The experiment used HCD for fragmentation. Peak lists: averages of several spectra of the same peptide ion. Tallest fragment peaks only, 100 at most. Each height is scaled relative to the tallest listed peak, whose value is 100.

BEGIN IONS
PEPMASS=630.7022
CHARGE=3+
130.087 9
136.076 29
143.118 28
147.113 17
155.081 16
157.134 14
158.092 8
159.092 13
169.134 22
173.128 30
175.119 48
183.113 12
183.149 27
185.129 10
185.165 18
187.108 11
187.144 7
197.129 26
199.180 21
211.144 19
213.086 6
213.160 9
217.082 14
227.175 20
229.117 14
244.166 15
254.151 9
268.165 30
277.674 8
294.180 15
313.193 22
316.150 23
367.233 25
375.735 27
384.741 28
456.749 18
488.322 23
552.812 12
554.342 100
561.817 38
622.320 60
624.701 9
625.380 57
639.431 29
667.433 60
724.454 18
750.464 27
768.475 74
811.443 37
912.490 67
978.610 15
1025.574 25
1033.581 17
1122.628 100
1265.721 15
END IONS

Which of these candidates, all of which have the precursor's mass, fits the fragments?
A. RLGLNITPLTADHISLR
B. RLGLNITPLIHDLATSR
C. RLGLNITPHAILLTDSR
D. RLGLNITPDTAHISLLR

Answer: A, RLGLNITPLTADHISLR.

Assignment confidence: almost certain
Matched peaks: 175.119 = y1 +R; 488.322 = y4 +ISL; 625.380 = y5 +H; 313.193 = y5++; 811.443 = y7 +AD; 912.490 = y8 +T; 456.749 = y8++; 1025.574 = y9 +L; 1122.628 = y10 +P; 561.817 = y10++; 554.342 = b5; 277.674 = b5++; 768.475 = b7 +IT; 384.741 = b7++; 978.610 = b9 +PL; 1265.721 = b12 +TAD; 158.092 = y1-NH3; 552.812 = y10-H2O++; 750.464 = b7-H2O; 375.735 = b7-H2O++; 624.701 = parent-H2O+++; 183.149 = int. PL-CO; 211.144 = int. PL